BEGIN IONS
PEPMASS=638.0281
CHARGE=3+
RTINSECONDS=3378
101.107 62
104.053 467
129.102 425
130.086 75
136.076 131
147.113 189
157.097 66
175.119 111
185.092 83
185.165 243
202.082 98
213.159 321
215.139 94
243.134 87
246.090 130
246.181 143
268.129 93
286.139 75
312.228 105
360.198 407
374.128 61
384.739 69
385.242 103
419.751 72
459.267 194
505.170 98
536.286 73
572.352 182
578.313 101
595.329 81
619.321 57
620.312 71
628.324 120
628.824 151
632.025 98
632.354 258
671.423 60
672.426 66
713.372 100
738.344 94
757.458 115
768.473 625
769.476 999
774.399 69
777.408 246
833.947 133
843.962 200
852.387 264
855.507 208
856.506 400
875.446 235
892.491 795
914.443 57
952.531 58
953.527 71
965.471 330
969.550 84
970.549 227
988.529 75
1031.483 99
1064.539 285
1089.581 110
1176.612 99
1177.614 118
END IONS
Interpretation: KPGMTREELIGVNAGIVK - 0.90
PTMs: none
Monoisotopic mass: 1911.0612 Da
Precursor mass error: +0.7 ppm
Backbone bonds with an ion: 7 of 17
Stretches of unproven order: G3-I10, G11-N13, A14-G15
Peak identities:
101.107,a1
104.053,imm(M)
129.102,y1-H2O
130.086,y1-NH3
147.113,y1
246.181,y2
578.313,b10^2+
595.329,y17^3+
632.025,precursor-H2O^3+
632.354,precursor-NH3^3+
713.372,b13^2+
757.458,y8
777.408,b15^2+
833.947,b16^2+
843.962,y16^2+
892.491,y17^2+
Likely also present: GDMNSPVLVGGAR, charge 2, m/z 636.82; its peaks: y1 175.119, y4 360.198, y5 459.267, b5 505.170, y6 572.352, y7 671.423, y8 768.473, y9 855.507, y10 969.550

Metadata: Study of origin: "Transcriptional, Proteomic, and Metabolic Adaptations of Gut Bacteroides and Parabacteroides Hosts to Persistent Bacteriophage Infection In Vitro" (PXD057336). The protease used was trypsin. Acquired on Orbitrap Exploris 480 with HCD.